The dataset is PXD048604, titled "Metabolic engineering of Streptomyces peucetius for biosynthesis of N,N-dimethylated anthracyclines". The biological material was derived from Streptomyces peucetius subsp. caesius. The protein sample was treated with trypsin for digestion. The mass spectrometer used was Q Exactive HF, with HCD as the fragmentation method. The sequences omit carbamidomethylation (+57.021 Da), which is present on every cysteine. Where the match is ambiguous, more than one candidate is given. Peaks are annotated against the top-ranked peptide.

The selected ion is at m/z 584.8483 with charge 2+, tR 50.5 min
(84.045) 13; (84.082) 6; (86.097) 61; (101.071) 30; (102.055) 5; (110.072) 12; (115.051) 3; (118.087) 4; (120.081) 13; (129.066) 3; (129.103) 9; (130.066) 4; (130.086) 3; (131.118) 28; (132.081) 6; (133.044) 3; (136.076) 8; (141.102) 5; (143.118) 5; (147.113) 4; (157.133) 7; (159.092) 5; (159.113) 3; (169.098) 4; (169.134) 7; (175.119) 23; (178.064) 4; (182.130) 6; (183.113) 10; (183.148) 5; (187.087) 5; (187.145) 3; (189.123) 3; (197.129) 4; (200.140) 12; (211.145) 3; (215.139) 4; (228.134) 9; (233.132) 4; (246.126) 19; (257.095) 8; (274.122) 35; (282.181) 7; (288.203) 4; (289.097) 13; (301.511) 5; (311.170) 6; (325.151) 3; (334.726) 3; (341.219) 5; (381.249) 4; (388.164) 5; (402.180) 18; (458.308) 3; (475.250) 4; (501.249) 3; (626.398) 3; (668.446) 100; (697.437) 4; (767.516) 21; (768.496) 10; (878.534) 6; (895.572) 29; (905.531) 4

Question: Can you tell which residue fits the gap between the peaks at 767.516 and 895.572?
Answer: The residue mass of glutamine (Q) is 128.059, which matches the gap of 128.056.

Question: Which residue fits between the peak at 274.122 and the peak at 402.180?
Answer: Here the gap is 128.058, a match for glutamine (Q) with its residue mass of 128.059.

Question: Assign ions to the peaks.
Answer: 175.12 [y1] | 288.20 [y2] | 458.31 [y4] | 668.45 [y6] | 334.73 [y6++] | 767.52 [y7] | 895.57 [y8] | 274.12 [b2] | 402.18 [b3] | 501.25 [b4] | 246.13 [a2] | 169.13 [internal VP-CO] | 183.15 [internal PL-CO] | 197.13 [internal VP] | 200.14 [internal QV-CO] | 211.15 [internal PL] | 228.13 [internal QV] | 282.18 [internal PLA] | 289.10 [internal CQ] | 381.25 [internal VPLA] | 388.16 [internal CQV] | 84.05 [immonium Q-NH3] | 86.10 [immonium L/I] | 101.07 [immonium Q] | 133.04 [immonium C(cam)]

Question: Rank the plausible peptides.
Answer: LCQVPLAVLR - very high, 99%